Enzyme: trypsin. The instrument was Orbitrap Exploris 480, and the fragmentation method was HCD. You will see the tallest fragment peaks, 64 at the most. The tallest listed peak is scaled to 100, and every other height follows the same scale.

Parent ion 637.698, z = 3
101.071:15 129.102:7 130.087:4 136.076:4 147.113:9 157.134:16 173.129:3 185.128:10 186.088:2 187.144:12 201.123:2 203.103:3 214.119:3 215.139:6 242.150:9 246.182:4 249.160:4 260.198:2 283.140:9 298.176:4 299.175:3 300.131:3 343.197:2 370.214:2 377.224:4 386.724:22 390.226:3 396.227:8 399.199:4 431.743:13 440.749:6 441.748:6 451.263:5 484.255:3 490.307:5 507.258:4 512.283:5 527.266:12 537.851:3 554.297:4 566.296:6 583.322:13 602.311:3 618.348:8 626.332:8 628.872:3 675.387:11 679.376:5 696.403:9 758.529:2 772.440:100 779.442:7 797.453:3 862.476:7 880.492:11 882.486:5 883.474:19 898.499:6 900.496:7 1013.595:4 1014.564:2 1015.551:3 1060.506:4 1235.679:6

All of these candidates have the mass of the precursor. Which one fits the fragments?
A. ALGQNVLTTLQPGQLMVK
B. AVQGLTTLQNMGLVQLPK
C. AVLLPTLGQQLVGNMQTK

Candidate A.

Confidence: secure
Matched peaks: 772.440 y7, 386.724 y7²⁺, 883.474 y8-NH3, 157.134 a2, 101.071 immonium Q, 583.322 b6, 187.144 int(LT-CO), 527.266 int(PGQLM), 675.387 y6, 880.492 b9-H2O, 185.128 b2, 696.403 b7, 283.140 int(QPG), 242.150 b3, 147.113 y1, 626.332 int(PGQLMV), 396.227 int(LQPG), 900.496 y8, 129.102 y1-H2O, 779.442 b8-H2O, 566.296 b6-NH3, 898.499 b9, 215.139 int(LT), 679.376 b7-NH3, 490.307 y4, 246.182 y2, 130.087 y1-NH3, 377.224 y3, 399.199 int(GQNV), 1013.595 y9, 214.119 int(NV), 484.255 b5, 300.131 int(GQN), 797.453 b8, 203.103 int(TT), 186.088 int(GQ), 343.197 int(TLQ), 370.214 b4